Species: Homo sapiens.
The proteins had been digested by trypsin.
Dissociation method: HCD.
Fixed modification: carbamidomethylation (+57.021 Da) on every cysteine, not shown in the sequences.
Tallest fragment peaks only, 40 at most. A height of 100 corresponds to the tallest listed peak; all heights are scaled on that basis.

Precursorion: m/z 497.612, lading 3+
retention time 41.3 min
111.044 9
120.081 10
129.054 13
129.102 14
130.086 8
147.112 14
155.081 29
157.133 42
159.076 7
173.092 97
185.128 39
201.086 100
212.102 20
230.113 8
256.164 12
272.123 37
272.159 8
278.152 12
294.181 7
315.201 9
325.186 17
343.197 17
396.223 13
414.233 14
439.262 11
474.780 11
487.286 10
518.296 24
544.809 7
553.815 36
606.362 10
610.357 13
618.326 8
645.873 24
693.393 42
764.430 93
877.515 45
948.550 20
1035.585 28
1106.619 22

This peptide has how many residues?
Residues: 15.

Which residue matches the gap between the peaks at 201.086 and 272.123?
Observed difference: 71.037. Matching residue: alanine (A). Residue mass: 71.037.

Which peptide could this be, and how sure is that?
AEALASAIASTKVMK
Probability correct: 0.99

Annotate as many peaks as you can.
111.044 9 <?>
120.081 10 <?>
129.054 13 <?>
129.102 14 <y1-H2O>
130.086 8 <y1-NH3>
147.112 14 <y1>
155.081 29 <?>
157.133 42 <int(AL-CO)>
159.076 7 <int(AS)>
173.092 97 <a2>
185.128 39 <int(AL)>
201.086 100 <b2>
212.102 20 <int(ASA-H2O)>
230.113 8 <int(ASA)>
256.164 12 <int(ALA)>
272.123 37 <b3>
272.159 8 <int(LAS)>
278.152 12 <y2>
294.181 7 <?>
315.201 9 <?>
325.186 17 <?>
343.197 17 <int(ALAS)>
396.223 13 <?>
414.233 14 <?>
439.262 11 <y8(2+)>
474.780 11 <y9(2+)>
487.286 10 <?>
518.296 24 <y10(2+)>
544.809 7 <y11-H2O(2+)>
553.815 36 <y11(2+)>
606.362 10 <y5>
610.357 13 <y12(2+)>
618.326 8 <?>
645.873 24 <y13(2+)>
693.393 42 <y6>
764.430 93 <y7>
877.515 45 <y8>
948.550 20 <y9>
1035.585 28 <y10>
1106.619 22 <y11>

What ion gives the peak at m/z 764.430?
The ion observed at m/z 764.430 is y7. It represents the last 7 residues (ASTKVMK), charge 1+.

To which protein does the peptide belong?
Armadillo repeat-containing protein 1 (ARMC1, Q9NVT9), residues 193 to 207.